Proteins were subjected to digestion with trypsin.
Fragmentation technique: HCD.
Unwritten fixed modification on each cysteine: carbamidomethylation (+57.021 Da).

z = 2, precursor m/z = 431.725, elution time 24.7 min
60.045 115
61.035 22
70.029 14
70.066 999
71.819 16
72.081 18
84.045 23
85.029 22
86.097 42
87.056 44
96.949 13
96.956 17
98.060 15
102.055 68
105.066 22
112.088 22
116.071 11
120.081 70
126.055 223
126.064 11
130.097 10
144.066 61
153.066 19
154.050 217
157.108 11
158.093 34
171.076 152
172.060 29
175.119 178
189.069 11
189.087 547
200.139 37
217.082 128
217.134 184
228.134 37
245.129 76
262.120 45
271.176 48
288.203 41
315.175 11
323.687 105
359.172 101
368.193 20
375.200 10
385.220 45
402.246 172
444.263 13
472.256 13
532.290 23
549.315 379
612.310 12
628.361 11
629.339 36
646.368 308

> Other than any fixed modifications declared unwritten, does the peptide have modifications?
No, none.

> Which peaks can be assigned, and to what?
175.119: y1; 288.203: y2; 402.246: y3; 549.315: y4; 646.368: y5; 323.687: y5++; 217.082: b2; 157.108: y1-H2O; 158.093: y1-NH3; 271.176: y2-NH3; 385.220: y3-NH3; 532.290: y4-NH3; 629.339: y5-NH3; 315.175: y5-NH3++; 60.045: a1; 189.087: a2; 200.139: int. NL-CO; 217.134: int. PF-CO; 228.134: int. NL; 245.129: int. PF; 262.120: int. FN; 359.172: int. PFN; 375.200: int. FNL; 472.256: int. PFNL; 70.066: P immonium; 84.045: E-H2O immonium; 86.097: L/I immonium; 87.056: N immonium; 102.055: E immonium; 112.088: R-NH3 immonium; 120.081: F immonium

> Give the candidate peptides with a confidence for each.
SEPFNLR
Estimated confidence: very likely

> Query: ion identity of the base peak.
The ion observed at m/z 70.066 is P immonium. It represents the immonium ion of proline.